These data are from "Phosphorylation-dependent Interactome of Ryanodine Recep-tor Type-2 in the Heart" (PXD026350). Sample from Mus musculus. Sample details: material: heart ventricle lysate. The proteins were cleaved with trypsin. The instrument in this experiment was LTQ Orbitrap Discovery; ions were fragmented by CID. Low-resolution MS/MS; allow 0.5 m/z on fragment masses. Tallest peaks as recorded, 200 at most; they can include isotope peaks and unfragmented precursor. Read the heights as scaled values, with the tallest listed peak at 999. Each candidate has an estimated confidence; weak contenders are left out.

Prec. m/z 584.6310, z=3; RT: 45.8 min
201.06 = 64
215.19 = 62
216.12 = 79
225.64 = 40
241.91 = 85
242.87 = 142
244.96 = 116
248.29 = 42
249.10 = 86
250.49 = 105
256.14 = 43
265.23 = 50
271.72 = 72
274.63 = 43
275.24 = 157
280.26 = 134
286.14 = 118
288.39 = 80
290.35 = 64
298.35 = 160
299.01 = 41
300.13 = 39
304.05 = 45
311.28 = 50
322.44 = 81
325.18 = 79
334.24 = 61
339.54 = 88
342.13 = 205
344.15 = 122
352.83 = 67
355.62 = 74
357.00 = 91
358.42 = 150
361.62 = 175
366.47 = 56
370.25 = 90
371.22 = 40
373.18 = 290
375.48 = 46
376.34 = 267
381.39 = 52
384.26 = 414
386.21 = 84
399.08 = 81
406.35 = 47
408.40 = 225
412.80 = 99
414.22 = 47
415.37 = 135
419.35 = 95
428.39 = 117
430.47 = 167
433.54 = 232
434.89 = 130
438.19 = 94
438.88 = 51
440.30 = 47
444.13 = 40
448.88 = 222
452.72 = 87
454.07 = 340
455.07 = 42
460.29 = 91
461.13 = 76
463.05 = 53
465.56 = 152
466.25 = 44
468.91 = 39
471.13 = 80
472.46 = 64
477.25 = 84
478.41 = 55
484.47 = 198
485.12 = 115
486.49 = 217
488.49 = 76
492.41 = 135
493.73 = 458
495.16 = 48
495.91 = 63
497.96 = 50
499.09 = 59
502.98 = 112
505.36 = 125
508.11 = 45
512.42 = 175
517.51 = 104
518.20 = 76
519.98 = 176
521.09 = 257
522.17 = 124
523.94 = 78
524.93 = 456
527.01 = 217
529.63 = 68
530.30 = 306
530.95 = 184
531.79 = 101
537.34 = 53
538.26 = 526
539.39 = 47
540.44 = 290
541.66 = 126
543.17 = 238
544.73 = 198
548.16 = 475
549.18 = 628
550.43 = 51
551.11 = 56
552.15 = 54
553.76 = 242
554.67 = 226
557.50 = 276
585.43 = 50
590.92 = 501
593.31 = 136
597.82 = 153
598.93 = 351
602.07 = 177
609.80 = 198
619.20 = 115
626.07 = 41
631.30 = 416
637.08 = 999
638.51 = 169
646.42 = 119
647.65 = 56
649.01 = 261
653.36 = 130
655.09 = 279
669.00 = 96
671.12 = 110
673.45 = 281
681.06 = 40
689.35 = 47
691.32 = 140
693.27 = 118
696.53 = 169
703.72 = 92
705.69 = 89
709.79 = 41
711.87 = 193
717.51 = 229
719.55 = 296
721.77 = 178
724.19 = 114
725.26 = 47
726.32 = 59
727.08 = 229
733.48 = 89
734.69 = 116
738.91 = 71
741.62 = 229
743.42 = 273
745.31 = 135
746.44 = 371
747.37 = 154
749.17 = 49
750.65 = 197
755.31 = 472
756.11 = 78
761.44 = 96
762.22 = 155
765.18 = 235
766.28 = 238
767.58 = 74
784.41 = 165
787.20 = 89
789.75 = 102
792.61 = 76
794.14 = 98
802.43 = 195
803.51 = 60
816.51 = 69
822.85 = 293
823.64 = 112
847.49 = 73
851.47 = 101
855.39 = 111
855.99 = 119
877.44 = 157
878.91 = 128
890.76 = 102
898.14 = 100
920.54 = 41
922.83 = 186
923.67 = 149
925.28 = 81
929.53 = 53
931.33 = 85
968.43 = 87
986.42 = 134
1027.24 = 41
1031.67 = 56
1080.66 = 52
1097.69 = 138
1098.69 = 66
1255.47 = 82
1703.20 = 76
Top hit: [Carbamidomethyl]-NAVITVPAYFNDSQR
Probability: 0.70
Precursor neutral mass: 1750.871 Da
Fragment matches:
y9++ 549.18
b5-H2O 538.26
y13++ 755.31
b9++ 493.73
y13-H2O++ 746.44
y10++ 598.93
y6 766.28
b3 342.13
y7++ 465.56
y9 1097.69
b9 986.42
y4 505.36
y5 619.20
b4-NH3 438.19
b3-NH3 325.18
y9 iso1 1098.69
a2 215.19
y7 929.53
b5-H2O iso1 539.39